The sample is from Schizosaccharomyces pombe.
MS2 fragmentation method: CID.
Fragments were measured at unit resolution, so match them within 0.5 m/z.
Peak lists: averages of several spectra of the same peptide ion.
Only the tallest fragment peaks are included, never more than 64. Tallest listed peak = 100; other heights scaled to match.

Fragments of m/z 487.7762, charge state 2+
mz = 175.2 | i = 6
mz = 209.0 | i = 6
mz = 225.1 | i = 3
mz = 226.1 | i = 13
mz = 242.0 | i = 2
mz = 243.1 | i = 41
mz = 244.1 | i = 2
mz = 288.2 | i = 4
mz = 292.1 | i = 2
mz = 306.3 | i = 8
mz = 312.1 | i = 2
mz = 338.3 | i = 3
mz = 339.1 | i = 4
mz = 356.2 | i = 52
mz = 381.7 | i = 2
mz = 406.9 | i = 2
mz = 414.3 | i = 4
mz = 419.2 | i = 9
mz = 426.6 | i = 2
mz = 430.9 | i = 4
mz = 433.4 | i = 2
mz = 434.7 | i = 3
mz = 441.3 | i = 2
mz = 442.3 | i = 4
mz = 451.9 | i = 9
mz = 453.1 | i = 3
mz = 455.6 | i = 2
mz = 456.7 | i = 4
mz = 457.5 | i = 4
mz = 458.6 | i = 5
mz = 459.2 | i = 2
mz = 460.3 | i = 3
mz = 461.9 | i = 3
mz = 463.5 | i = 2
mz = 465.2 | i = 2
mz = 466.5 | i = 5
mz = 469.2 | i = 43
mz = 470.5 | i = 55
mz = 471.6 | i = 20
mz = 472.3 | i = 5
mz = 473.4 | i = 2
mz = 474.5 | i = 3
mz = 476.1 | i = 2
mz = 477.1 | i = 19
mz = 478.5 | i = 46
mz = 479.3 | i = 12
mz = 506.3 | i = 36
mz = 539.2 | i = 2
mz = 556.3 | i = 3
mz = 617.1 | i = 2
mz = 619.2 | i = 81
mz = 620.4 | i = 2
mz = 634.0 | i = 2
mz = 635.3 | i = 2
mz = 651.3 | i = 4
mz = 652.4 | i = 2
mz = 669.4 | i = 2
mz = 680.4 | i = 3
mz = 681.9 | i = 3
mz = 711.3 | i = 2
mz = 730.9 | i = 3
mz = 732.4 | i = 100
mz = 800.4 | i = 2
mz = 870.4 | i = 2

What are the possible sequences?
NQIISIMR
Conf.: high

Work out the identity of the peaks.
y6 (732.4); y5 (619.2); b3 (356.2); precursor-H2O^2+ (478.5); b4 (469.2); b2 (243.1); y4 (506.3); b2-NH3 (226.1); y3 (419.2); y2 (306.3); y1 (175.2); b6-H2O (651.3); y2-H2O (288.2); b3-NH3 (339.1); b5 (556.3); b3-H2O (338.3); b2-H2O (225.1); a4 (441.3); b6 (669.4); b7 (800.4)

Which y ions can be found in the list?
y1, y2, y3, y4, y5 and y6.

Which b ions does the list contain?
b2, b3, b4, b5, b6 and b7.

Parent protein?
Switch-activating protein 1 (sap1, P40847), residues 83 to 90.